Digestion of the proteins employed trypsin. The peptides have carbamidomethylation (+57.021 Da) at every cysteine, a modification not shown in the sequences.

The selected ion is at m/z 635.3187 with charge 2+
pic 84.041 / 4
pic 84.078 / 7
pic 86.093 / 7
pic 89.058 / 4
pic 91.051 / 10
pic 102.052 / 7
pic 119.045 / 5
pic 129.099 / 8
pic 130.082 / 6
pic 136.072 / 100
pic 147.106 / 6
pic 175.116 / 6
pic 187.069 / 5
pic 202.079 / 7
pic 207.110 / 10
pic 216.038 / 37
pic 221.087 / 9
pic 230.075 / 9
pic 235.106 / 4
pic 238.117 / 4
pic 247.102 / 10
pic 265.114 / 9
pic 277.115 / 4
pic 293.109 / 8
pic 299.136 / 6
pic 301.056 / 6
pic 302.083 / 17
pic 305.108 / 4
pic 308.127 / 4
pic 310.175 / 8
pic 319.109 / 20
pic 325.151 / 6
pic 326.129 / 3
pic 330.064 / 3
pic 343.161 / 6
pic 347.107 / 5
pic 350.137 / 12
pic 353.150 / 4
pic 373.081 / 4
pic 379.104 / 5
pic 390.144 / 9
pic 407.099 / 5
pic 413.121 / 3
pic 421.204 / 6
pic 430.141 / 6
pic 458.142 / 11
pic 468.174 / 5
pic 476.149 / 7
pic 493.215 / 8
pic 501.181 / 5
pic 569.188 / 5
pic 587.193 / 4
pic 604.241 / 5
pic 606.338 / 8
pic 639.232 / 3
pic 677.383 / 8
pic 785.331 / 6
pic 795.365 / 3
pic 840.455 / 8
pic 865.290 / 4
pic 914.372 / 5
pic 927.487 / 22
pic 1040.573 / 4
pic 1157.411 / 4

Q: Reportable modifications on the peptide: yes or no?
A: Negative.

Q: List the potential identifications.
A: NDLSYAGNFLR (prob. 0.99)

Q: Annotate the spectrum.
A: y1 (175.116), a2 (202.079), b2 (230.075), b3-H2O (325.151), b3-NH3 (326.129), b3 (343.161), y5 (606.338), y6 (677.383), y7 (840.455), y8 (927.487), y9 (1040.573)

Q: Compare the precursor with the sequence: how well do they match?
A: Error +6.2 ppm vs. calculated m/z 635.3148.

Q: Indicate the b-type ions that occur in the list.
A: b2 and b3.